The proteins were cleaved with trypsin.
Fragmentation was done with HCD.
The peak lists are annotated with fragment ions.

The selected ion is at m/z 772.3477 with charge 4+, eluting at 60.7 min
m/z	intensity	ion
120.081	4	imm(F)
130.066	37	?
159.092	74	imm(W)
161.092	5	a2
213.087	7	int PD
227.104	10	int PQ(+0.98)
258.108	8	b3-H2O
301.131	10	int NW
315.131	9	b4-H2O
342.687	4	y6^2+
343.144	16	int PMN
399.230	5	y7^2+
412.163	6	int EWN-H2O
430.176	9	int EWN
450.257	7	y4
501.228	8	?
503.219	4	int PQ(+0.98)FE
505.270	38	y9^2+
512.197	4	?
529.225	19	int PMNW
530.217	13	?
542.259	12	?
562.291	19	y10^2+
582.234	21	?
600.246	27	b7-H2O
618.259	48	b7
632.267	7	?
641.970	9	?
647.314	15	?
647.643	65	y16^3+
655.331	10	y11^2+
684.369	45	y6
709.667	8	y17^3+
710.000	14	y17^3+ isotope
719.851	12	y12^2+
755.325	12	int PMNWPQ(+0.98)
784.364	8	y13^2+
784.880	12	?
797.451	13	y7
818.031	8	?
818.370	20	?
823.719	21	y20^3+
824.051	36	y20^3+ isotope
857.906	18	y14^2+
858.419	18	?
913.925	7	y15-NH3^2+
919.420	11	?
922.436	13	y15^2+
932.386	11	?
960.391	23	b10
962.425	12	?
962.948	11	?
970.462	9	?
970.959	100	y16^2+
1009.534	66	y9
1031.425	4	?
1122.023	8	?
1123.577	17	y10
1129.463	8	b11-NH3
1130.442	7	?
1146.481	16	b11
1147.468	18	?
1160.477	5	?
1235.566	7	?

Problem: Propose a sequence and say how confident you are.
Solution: STSGPGMPMNWPQ(+0.98)FEEWNPDLPHTTTK (confidence 0.98)

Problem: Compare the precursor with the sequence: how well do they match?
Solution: m/z (calc) = 772.3469; error = +1.0 ppm.

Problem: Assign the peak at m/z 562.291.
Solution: m/z 562.291 is assigned as y10^2+, that is, the last 10 residues (NPDLPHTTTK), charge 2+.

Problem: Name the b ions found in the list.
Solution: b7, b10 and b11.